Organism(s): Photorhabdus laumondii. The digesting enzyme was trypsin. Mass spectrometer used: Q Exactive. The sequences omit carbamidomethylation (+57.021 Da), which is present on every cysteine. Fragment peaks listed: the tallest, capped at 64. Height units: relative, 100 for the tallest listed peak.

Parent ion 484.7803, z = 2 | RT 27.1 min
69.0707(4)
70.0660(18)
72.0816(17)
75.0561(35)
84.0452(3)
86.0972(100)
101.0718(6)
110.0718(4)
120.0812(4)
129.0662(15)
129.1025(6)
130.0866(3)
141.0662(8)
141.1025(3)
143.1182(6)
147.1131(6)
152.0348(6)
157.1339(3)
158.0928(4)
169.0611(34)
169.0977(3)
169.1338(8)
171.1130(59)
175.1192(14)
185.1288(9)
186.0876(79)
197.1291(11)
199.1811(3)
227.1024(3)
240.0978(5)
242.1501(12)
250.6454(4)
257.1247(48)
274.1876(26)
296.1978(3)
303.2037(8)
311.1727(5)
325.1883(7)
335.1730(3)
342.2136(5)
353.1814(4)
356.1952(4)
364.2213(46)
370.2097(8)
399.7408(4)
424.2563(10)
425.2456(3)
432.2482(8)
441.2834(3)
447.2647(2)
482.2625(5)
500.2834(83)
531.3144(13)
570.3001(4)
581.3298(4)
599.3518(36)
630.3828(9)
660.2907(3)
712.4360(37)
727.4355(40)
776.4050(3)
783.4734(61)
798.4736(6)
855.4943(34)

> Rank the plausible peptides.
- GQALVPEVR (prob. 99%)

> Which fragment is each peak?
175.1192 = y1, 274.1876 = y2, 500.2834 = y4, 250.6454 = y4^2+, 599.3518 = y5, 712.4360 = y6, 783.4734 = y7, 186.0876 = b2, 257.1247 = b3, 370.2097 = b4, 447.2647 = y8-18^2+, 169.0611 = b2-17, 240.0978 = b3-17, 353.1814 = b4-17, 158.0928 = a2, 342.2136 = a4, 157.1339 = AL-28 internal, 169.1338 = VP-28 internal, 185.1288 = AL internal, 197.1291 = VP internal, 227.1024 = PE internal, 425.2456 = VPEV internal, 70.0660 = immonium P, 72.0816 = immonium V, 84.0452 = immonium E-18, 86.0972 = immonium L/I, 101.0718 = immonium Q
Apparently also in the isolation window: IGAPVVEGVK [z=2] - 147.1131 = y1, 171.1130 = b2, 242.1501 = b3, 303.2037 = y3, 432.2482 = y4, 531.3144 = y5, 630.3828 = y6, 727.4355 = y7, 798.4736 = y8, 855.4943 = y9